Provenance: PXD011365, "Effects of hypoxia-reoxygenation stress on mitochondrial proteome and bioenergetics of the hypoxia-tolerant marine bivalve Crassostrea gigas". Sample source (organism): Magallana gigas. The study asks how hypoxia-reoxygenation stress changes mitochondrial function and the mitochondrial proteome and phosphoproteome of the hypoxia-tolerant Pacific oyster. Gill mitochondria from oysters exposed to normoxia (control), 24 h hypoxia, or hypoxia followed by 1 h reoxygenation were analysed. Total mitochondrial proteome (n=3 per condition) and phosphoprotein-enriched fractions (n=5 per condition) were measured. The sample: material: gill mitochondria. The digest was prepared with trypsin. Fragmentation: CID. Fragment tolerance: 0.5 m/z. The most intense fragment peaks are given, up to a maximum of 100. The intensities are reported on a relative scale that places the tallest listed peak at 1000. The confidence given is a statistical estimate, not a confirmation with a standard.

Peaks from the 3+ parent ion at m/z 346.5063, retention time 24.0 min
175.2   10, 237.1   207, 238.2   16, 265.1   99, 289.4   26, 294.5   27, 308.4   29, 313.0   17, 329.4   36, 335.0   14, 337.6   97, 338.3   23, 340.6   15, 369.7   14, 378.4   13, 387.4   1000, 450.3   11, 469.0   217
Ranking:
  TYGEHVGFK (prob. 99%)
Calculated mass: 1036.4978 Da | Explained intensity: 81% | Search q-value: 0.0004 | Source protein: Glycosyl transferase CAP10 domain-containing protein (A0A8W8JUZ7) | Residues: 213-221 | Protein's organism: Magallana gigas | Observed mass: 1036.497 Da | Order taken from the database: G3-K9
Fragment ions:
237.1: a2
265.1: b2
387.4: y7²⁺
469.0: y8²⁺